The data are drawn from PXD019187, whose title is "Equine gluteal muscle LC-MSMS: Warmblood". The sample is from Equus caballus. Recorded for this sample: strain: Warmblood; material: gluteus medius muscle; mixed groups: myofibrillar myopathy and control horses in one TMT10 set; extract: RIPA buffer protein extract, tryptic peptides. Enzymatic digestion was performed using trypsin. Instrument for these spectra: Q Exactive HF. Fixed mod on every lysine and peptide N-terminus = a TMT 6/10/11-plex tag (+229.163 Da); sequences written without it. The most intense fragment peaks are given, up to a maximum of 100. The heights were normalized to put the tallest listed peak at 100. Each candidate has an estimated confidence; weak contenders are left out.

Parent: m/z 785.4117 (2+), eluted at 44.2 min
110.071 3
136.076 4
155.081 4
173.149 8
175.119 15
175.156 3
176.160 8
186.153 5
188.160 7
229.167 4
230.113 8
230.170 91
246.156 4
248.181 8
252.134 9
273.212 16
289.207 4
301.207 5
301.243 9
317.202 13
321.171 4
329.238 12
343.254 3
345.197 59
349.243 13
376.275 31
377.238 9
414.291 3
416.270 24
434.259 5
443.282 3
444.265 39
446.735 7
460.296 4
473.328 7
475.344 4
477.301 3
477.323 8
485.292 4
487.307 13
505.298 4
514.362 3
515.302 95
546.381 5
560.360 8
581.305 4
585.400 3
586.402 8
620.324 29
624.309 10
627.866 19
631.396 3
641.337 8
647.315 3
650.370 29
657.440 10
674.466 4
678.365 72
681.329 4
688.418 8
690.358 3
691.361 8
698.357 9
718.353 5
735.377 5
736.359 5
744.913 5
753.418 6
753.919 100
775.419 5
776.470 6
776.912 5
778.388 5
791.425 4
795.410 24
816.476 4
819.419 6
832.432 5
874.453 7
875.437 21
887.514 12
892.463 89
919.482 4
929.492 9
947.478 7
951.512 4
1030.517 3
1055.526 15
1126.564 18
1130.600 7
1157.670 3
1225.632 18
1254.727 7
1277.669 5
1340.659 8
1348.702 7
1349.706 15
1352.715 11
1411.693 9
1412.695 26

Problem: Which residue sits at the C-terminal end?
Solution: R, that is, arginine.

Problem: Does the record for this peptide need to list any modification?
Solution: No modification to report.

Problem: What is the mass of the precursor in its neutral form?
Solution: The m/z less the proton mass (1.00728), all multiplied by 2, is 1568.809 Da.

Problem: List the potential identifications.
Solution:
* DVAYPPGPPSNAR	confident, 99%

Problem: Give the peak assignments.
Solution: y1 at 175.12 | y2 at 246.16 | y6 at 641.34 | y6²⁺ at 321.17 | y7 at 698.36 | y8 at 795.41 | y9 at 892.46 | y9²⁺ at 446.74 | y10 at 1055.53 | y11 at 1126.56 | y12 at 1225.63 | b1 at 345.20 | b2 at 444.27 | b3 at 515.30 | b4 at 678.37 | b5 at 775.42 | b7 at 929.49 | y6-NH3 at 624.31 | y7-NH3 at 681.33 | y8-NH3 at 778.39 | y9-H2O at 874.45 | y9-NH3 at 875.44 | a1 at 317.20 | a2 at 416.27 | a3 at 487.31 | a4 at 650.37 | internal PG at 155.08 | internal PPG at 252.13 | imm(Y) at 136.08 | intact tag at 230.17
Likely interfering peptide: SPPGQVTEAVK, 2+, precursor 785.96. Ions: y1 at 376.28 | y2 at 475.34 | y3 at 546.38 | y5 at 776.47 | y9 at 1157.67 | y10 at 1254.73